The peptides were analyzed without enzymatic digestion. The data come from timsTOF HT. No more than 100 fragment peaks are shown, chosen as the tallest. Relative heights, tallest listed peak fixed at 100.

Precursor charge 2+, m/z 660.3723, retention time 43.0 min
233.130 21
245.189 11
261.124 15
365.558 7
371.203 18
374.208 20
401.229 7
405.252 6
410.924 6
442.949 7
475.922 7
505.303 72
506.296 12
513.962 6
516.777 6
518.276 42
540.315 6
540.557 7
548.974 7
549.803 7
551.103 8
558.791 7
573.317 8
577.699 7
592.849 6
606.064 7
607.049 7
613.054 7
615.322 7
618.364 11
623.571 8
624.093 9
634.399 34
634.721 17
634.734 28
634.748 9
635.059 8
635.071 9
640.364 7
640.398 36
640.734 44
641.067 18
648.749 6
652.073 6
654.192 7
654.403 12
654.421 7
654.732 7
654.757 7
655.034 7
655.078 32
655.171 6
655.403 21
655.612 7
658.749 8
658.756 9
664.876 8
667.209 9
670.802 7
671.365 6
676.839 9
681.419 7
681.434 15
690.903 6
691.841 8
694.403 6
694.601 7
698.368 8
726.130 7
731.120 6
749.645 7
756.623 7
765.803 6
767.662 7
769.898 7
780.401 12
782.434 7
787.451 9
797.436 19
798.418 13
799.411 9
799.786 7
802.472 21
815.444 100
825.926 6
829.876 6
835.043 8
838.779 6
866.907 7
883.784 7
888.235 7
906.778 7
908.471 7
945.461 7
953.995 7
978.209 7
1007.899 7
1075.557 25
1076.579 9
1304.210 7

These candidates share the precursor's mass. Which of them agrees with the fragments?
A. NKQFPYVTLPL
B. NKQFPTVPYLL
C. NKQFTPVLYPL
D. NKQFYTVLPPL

Which one? B, NKQFPTVPYLL.

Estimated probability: 0.99
Matched peaks: y2 at 245.189, b3 at 371.203, internal PYL at 374.208, y4 at 505.303, b4 at 518.276, b5 at 615.322, b6-H2O at 698.368, a7 at 787.451, b7-H2O at 797.436, b7-NH3 at 798.418, y7 at 802.472, b7 at 815.444, b9 at 1075.557